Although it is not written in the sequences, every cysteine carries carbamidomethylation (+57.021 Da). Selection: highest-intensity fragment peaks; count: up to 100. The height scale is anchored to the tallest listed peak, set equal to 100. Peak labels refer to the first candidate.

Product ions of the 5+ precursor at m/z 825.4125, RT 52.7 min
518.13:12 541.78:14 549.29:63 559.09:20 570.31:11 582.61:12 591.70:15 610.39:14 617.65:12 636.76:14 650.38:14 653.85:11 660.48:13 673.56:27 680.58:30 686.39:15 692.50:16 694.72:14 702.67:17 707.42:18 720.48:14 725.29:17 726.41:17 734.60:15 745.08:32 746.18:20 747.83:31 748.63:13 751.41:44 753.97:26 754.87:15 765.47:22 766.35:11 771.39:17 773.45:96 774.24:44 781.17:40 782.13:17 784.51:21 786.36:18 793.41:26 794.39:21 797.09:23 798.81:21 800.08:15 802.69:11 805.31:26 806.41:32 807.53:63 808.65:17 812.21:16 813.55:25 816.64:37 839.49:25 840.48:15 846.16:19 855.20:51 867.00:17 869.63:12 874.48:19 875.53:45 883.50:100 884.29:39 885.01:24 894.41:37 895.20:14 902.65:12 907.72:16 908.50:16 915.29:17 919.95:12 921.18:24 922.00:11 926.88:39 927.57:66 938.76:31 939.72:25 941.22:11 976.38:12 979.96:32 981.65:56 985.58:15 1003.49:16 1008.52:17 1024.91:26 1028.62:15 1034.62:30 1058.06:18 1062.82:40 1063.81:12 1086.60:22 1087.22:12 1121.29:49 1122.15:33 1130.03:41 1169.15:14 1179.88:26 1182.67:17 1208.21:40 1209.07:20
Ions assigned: y5 (549.29); b14++ (751.41); b21++ (1130.03); b23++ (1208.21); y27+++ (926.88); y14++ (745.08); b12++ (673.56); b22++ (1179.88); b8 (839.49); b7 (726.41); b11 (1182.67); b8 iso1 (840.48)
Peptide call: ANAVRDVLVN(deam)EYGVEGNRVDSVGYGESRPVADNATESGR, probability 0.60 or AN(deam)AVRDVLVNEYGVEGNRVDSVGYGESRPVADNATESGR, probability 0.15 or ANAVRDVLVNEYGVEGN(deam)RVDSVGYGESRPVADNATESGR, probability 0.10
These differ only in where the modification sits.

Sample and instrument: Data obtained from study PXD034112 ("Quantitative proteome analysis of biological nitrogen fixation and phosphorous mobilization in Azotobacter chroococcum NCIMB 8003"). The peptides result from digestion with trypsin. Run on Orbitrap Fusion, fragmented with CID. Low-resolution MS/MS; allow 0.5 m/z on fragment masses.